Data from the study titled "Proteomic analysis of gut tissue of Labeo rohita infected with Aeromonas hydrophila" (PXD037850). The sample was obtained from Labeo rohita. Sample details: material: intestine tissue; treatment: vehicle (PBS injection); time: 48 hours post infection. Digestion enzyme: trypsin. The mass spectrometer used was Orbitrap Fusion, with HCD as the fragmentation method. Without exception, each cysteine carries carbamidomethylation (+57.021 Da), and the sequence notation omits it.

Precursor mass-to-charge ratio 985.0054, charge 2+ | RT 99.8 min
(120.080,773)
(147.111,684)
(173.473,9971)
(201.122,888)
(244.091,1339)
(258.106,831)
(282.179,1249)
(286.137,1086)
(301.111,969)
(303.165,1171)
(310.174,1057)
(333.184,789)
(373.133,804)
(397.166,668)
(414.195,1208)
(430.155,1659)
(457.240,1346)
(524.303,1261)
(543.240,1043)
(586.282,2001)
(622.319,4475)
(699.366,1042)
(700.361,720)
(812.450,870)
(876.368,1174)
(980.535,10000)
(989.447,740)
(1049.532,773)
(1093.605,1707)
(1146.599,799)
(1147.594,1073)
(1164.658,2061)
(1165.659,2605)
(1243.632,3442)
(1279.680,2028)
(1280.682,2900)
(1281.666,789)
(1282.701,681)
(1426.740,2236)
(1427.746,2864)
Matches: {"IGDQEFDALPALLEFYK": "99%"}
Molecular formula: C93H137N19O28
Mass error: +4.2 ppm
Cleavages seen: 13 of 16
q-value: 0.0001
Explained peaks: 980.535 (y8), 1280.682 (y11 M+1), 1427.746 (y12 M+1), 1165.659 (y10 M+1), 1426.740 (y12), 1164.658 (y10), 1279.680 (y11), 586.282 (y4), 1093.605 (y9), 430.155 (int. GDQE), 457.240 (y3), 244.091 (int. DQ), 524.303 (int. PALLE), 282.179 (int. ALP), 414.195 (b4), 876.368 (b8), 286.137 (b3), 310.174 (y2), 543.240 (b5), 699.366 (y5), 301.111 (int. GDQ), 812.450 (y6), 258.106 (int. QE), 373.133 (int. DQE), 120.080 (F immonium), 989.447 (b9), 147.111 (y1), 397.166 (b4-NH3)